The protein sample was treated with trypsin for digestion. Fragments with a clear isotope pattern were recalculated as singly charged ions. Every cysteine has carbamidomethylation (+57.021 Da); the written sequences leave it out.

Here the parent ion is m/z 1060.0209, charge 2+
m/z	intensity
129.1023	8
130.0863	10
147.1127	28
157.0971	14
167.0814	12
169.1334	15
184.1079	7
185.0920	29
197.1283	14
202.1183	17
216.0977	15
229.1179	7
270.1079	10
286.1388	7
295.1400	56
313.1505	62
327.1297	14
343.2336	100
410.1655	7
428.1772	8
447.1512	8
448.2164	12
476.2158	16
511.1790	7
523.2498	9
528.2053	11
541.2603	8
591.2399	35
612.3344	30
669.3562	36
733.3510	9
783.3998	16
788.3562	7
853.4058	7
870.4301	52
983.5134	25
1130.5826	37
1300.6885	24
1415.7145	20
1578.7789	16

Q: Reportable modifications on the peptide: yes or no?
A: No, nothing to report.

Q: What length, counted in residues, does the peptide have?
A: Number of residues: 20.

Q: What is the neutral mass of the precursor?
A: 2118.027 Da. Working: subtract the proton mass 1.00728 from the m/z, then multiply by 2.

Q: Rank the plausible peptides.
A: {"LDPSQYDGLFISNGPGDPVK": "99%"}

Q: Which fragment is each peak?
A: y1-H2O at 129.1023, y1-NH3 at 130.0863, y1 at 147.1127, internal PS-CO at 157.0971, internal PS-H2O at 167.0814, internal PV-CO at 169.1334, internal PS at 185.0920, internal PV at 197.1283, internal SQ at 216.0977, b2 at 229.1179, internal PGD at 270.1079, internal DGL at 286.1388, internal PSQ-H2O at 295.1400, internal PSQ at 313.1505, internal GPGD at 327.1297, y3 at 343.2336, internal DPSQ at 428.1772, internal PSQY at 476.2158, b5-H2O at 523.2498, b5 at 541.2603, internal PSQYD at 591.2399, y6 at 612.3344, y7 at 669.3562, y8 at 783.3998, y9-NH3 at 853.4058, y9 at 870.4301, y10 at 983.5134, y11 at 1130.5826, y13 at 1300.6885, y14 at 1415.7145, y15 at 1578.7789

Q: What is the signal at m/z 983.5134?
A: The peak at m/z 983.5134 belongs to y10, i.e. the last 10 residues (ISNGPGDPVK), charge 1+.

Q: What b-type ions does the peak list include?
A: b2 and b5.

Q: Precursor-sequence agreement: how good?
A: Calculation gives m/z 1060.0208, hence an error of +0.1 ppm.

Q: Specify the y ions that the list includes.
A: y1, y3, y6, y7, y8, y9, y10, y11, y13, y14 and y15.